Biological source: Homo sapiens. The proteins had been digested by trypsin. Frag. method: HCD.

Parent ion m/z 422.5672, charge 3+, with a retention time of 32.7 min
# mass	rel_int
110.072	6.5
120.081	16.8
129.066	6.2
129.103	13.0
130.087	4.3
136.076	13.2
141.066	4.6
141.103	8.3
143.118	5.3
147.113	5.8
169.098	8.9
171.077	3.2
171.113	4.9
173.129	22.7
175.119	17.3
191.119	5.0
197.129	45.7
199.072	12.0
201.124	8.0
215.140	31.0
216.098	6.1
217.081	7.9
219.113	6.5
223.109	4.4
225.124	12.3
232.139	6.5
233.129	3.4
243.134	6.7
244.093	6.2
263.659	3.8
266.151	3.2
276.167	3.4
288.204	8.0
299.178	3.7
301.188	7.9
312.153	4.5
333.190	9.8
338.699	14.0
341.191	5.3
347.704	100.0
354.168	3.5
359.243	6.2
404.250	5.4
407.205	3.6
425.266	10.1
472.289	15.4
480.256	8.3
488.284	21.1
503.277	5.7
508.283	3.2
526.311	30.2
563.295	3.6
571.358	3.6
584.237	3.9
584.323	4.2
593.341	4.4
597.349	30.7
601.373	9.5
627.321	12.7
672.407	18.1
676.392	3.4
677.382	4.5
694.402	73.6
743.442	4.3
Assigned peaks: 175.12 -> y1 +R, 288.20 -> y2 +I, 425.27 -> y3 +H, 526.31 -> y4 +T, 263.66 -> y4^2, 597.35 -> y5 +A, 299.18 -> y5^2, 694.40 -> y6 +P, 347.70 -> y6^2, 404.25 -> y7^2 +L, 243.13 -> b2 +Q(deam)L, 676.39 -> y6-H2O, 338.70 -> y6-H2O^2, 503.28 -> y9-H2O^2, 225.12 -> b2-H2O, 354.17 -> b3-H2O, 215.14 -> a2, 141.10 -> internal PA-CO, 169.10 -> internal PA, 173.13 -> internal SL-CO, 199.07 -> internal ES-H2O, 201.12 -> internal SL, 217.08 -> internal ES, 407.21 -> internal PATH, 110.07 -> H immonium
Peptide call: Q(deam)LESLPATHIR 0.99
Error: +1.8 ppm
Cleavages seen: 8 of 10
From protein: Metastasis-associated protein MTA1 (MTA1, Q13330)
Protein positions: 113-123
Organism: Homo sapiens
Neutral mass: 1264.680 Da
Order taken from the database: Q1-L2, E3-S4